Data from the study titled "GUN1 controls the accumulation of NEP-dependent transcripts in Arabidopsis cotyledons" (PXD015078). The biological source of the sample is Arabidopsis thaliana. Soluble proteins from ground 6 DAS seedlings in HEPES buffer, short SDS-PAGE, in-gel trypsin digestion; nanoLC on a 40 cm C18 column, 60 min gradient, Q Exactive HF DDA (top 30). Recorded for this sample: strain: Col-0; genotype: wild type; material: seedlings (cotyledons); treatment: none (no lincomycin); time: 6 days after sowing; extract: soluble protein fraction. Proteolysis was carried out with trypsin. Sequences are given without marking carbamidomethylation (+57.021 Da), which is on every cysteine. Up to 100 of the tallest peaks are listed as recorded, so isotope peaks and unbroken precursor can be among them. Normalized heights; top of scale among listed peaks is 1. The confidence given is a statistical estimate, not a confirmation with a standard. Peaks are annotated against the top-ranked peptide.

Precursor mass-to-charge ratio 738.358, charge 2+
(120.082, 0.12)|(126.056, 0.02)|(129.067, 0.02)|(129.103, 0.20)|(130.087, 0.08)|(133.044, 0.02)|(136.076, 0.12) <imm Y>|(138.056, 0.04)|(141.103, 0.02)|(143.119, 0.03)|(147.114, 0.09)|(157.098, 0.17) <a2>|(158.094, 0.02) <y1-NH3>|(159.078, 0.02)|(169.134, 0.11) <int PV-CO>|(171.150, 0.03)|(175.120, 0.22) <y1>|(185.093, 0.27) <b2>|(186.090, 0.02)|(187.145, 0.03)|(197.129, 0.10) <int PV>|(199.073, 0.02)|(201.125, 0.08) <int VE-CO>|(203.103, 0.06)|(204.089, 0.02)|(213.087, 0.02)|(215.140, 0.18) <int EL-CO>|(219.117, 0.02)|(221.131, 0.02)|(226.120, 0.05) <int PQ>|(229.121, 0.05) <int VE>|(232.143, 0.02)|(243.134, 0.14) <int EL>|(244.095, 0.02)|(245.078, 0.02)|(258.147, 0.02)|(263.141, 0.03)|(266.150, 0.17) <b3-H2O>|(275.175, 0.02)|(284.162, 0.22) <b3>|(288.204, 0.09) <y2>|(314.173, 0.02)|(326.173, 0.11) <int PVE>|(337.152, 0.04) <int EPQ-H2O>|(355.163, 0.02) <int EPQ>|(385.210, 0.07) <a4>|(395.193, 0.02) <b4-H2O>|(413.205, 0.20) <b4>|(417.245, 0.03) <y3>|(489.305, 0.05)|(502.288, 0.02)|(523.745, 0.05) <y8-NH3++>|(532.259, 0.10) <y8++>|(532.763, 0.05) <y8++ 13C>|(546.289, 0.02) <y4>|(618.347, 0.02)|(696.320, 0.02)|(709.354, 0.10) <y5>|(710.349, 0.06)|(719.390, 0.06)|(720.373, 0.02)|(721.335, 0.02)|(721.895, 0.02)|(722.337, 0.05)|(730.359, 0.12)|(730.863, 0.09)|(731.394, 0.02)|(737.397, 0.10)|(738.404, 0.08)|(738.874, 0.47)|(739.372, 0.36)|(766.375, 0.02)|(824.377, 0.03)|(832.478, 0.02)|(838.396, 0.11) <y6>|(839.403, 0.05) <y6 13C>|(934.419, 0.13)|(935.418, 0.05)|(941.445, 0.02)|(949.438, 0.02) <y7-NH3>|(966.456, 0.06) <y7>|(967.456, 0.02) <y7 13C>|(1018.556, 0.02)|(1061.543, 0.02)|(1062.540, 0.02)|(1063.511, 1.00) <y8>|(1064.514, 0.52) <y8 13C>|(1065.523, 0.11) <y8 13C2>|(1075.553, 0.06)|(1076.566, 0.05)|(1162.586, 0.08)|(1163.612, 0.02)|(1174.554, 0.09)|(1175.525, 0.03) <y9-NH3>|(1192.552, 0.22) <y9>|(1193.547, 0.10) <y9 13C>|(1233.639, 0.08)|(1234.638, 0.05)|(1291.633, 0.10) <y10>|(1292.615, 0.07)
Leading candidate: SPVEPQEYEELR
Conf.: 99%
Mods: none
Molecular formula: C64H98N16O24
Monoisotopic mass: 1474.6940 Da
Matched intensity: 60%
Stretches of unproven order: S1-P2